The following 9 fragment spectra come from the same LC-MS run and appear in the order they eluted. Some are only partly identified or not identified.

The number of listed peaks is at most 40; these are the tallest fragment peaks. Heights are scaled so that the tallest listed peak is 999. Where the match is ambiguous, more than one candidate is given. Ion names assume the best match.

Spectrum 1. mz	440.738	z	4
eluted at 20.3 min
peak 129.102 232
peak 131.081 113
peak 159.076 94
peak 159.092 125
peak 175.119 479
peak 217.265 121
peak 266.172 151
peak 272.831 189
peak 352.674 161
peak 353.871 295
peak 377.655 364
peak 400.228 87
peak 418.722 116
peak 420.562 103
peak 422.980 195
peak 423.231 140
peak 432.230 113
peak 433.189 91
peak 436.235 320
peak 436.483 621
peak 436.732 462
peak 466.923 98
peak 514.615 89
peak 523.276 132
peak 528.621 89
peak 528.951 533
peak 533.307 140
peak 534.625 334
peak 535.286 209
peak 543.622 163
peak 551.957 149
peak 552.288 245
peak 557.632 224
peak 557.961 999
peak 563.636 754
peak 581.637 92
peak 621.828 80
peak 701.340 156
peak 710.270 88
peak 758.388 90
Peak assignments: -
Leading candidate: no confident match
Precursor neutral mass: 1758.923 Da

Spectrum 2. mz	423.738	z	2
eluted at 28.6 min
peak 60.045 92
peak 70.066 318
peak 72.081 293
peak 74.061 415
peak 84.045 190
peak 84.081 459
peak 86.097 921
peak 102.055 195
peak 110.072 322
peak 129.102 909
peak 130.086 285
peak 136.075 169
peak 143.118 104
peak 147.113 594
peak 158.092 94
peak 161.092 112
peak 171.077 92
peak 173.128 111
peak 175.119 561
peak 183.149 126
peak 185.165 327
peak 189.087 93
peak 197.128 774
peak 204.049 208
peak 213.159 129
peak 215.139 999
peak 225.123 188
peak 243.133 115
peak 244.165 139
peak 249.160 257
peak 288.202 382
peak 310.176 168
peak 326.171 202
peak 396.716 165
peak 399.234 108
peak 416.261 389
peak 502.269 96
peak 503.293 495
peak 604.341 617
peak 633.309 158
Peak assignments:
| m/z | ion |
|---|---|
| 175.119 | y1 +R |
| 288.202 | y2 +I |
| 416.261 | y3 +Q |
| 503.293 | y4 +S |
| 604.341 | y5 +T |
| 243.133 | b2 +EL |
| 158.092 | y1-NH3 |
| 399.234 | y3-NH3 |
| 225.123 | b2-H2O |
| 326.171 | b3-H2O |
| 102.055 | a1 |
| 215.139 | a2 |
| 161.092 | TS-CO internal |
| 171.077 | TS-H2O internal |
| 189.087 | TS internal |
| 60.045 | immonium S |
| 74.061 | immonium T |
| 84.045 | immonium E-H2O |
| 86.097 | immonium L/I |
Leading candidate: ELTSQIR
Chance of being right: 90%
Not ruled out: none in contention
Molecular formula: C35H63N11O13
Intensity explained: 51%
Precursor neutral mass: 845.461 Da

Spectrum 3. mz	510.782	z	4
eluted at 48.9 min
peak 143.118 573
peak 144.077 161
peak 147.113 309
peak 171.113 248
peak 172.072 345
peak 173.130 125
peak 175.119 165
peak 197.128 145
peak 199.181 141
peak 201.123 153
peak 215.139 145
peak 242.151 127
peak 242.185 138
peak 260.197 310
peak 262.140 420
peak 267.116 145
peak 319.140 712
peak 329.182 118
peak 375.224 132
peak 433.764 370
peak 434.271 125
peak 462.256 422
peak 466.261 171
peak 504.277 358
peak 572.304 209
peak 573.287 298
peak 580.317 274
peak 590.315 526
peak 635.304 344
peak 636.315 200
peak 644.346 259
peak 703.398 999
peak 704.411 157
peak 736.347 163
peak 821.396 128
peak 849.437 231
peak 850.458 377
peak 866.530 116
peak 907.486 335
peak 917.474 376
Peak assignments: -
Leading candidate: no confident match
Precursor neutral mass: 2039.099 Da

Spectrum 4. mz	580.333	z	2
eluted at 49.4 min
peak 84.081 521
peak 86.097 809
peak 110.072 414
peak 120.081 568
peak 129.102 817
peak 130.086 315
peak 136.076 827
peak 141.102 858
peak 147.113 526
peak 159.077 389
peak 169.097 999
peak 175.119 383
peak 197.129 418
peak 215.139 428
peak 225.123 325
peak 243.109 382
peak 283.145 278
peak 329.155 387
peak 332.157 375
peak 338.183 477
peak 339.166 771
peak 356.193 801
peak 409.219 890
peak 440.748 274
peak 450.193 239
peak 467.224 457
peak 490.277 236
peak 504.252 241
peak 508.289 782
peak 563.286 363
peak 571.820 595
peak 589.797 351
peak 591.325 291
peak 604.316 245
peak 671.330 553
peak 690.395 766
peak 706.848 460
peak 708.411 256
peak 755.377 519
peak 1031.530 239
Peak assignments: -
Leading candidate: no confident match
Precursor neutral mass: 1158.651 Da

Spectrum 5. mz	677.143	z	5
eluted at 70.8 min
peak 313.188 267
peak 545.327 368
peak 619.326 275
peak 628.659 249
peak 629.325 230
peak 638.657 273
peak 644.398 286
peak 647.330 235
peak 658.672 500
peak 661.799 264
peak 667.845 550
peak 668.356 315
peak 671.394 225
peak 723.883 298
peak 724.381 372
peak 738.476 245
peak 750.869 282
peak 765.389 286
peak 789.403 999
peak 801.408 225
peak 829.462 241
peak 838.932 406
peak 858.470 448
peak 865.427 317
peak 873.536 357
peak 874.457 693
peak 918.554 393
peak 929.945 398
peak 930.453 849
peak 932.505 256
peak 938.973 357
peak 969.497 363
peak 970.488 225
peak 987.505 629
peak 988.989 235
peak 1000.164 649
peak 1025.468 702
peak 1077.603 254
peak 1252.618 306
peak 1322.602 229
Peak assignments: -
Leading candidate: unidentified
Precursor neutral mass: 3380.679 Da

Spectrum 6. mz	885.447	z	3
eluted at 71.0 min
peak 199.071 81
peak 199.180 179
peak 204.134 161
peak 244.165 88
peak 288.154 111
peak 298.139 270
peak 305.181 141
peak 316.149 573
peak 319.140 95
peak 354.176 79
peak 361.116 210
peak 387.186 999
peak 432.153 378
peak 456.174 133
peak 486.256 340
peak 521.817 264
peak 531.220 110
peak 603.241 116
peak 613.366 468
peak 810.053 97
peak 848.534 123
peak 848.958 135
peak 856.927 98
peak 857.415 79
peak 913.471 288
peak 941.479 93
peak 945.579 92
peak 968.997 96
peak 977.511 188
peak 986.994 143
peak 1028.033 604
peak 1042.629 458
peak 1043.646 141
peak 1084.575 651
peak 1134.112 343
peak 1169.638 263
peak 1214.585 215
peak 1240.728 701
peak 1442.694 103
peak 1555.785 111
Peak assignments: -
Leading candidate: none found
Precursor neutral mass: 2653.319 Da
Several fragments fit a peptide of similar m/z: NDMAVPTPPPPPVLPTK/2 at m/z 885.98, with b3 361.116, b4 432.153, b5 531.220, y9 945.579, y10 1042.629, b12 1214.585, y12 1240.728

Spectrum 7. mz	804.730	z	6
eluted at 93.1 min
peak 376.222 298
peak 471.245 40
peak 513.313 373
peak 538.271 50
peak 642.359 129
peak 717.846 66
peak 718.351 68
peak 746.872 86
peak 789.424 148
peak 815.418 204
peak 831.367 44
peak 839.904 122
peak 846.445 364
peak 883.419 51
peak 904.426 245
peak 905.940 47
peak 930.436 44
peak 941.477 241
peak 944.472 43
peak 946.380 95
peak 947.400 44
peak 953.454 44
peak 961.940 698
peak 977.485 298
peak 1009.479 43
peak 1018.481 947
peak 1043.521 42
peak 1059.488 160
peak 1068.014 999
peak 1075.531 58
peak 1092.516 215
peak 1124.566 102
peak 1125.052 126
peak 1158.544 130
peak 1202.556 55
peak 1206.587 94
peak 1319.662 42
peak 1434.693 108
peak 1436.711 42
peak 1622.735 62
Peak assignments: -
Leading candidate: unidentified
Precursor neutral mass: 4822.336 Da

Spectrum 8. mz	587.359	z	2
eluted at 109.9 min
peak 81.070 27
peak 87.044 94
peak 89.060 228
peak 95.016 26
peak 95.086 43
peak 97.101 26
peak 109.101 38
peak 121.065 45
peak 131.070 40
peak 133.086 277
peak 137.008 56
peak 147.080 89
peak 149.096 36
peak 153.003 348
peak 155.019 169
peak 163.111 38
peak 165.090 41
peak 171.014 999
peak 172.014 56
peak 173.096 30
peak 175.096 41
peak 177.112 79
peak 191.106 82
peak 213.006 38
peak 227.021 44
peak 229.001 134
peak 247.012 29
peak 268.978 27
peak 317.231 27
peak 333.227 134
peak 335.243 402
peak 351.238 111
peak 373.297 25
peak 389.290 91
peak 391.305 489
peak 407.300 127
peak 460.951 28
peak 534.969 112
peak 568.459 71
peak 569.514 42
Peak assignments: -
Leading candidate: no reliable match
Precursor neutral mass: 1172.703 Da

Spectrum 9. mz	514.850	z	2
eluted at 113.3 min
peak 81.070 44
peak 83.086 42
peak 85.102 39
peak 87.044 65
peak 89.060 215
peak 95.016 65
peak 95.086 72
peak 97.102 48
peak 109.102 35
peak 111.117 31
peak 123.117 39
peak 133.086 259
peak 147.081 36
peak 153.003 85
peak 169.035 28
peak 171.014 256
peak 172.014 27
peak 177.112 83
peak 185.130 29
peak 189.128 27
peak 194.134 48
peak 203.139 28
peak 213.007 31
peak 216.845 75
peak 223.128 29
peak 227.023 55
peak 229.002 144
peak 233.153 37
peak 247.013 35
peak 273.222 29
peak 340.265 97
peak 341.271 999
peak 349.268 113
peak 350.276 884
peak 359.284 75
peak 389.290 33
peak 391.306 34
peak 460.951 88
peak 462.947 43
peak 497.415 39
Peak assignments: -
Leading candidate: unidentified
Precursor neutral mass: 1027.685 Da

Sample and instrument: Material from Mus musculus was analysed. Recorded for this sample: strain: NRAS-mutated mouse melanoma cells; material: cultured melanoma cells; medium: HAM F-12 with 10% fetal bovine serum; extract: anti-ARAF immunoprecipitation, on-bead tryptic digest. The proteins had been digested by trypsin. MS/MS on Q Exactive HF-X, fragmentation by HCD.